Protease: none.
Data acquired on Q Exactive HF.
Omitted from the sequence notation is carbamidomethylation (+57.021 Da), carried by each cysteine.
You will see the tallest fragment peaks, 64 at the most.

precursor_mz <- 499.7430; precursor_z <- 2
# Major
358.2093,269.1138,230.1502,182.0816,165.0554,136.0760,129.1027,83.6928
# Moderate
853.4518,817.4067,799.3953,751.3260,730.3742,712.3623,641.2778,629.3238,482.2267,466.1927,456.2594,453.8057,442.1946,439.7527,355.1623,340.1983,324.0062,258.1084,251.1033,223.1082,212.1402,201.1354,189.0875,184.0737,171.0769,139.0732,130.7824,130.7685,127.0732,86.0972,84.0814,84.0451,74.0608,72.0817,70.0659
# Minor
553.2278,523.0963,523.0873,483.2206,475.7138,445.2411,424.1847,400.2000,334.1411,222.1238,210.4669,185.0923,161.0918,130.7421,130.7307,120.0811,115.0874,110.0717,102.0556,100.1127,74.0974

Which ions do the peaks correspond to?
70.0659: immonium P
74.0608: a1
84.0451: immonium Q-NH3
84.0814: immonium K-NH3
136.0760: immonium Y
161.0918: int(ST-CO)
171.0769: int(ST-H2O)
182.0816: y1
185.0923: int(PS)
189.0875: int(ST)
212.1402: b2-H2O
230.1502: b2
251.1033: y2-H2O
269.1138: y2
340.1983: b3-H2O
358.2093: b3
400.2000: b8-H2O^2
629.3238: b6
641.2778: y6
712.3623: b7-H2O
730.3742: b7
751.3260: y7-H2O
799.3953: b8-H2O
817.4067: b8

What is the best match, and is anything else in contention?
TKQPSSTSY
ID confidence: firm

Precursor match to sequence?
A theoretical m/z of 499.7431 puts the error at -0.2 ppm.